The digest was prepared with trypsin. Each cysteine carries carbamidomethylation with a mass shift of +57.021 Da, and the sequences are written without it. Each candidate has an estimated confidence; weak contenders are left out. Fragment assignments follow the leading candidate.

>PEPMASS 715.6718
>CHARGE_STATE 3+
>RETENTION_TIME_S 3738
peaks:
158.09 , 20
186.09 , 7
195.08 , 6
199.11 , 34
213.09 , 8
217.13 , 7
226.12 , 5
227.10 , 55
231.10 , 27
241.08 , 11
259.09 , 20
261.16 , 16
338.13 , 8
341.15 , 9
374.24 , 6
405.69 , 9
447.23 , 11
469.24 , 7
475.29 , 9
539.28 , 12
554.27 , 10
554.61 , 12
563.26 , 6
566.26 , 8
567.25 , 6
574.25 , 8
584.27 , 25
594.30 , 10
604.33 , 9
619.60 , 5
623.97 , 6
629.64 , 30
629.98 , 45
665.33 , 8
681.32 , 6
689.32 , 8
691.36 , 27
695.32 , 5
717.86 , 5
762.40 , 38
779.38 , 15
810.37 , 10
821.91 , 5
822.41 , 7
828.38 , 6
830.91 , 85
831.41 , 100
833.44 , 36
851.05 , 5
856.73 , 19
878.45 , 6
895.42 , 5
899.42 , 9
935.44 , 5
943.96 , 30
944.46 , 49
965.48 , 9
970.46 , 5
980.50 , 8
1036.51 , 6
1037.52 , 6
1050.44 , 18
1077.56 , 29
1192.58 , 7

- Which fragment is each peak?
  831.41 y15 2+ M+1 | 830.91 y15 2+ | 227.10 internal EP | 944.46 y17 2+ M+1 | 629.98 y17 3+ M+1 | 762.40 y7 | 833.44 y8 | 199.11 internal EP-CO | 629.64 y17 3+ | 943.96 y17 2+ | 1077.56 y10 | 691.36 y6 | 231.10 a2 | 584.27 internal PENKD | 259.09 b2 | 1050.44 b9-H2O | 261.16 y2 | 539.28 y10 2+ | 241.08 b2-H2O | 475.29 y4 | 341.15 internal PEN | 604.33 y5 | 980.50 y9 | 213.09 internal DP | 574.25 b10-H2O 2+ | 338.13 b3-H2O | 822.41 y15-NH3 2+ | 1192.58 y11 | 469.24 internal PENK | 681.32 internal PENKDP | 374.24 y3 | 717.86 y13 2+ | 935.44 y17-NH3 2+ | 821.91 y15-H2O 2+

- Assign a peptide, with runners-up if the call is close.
  1. EEPEPENKDPFAASETINK (prob. 99%)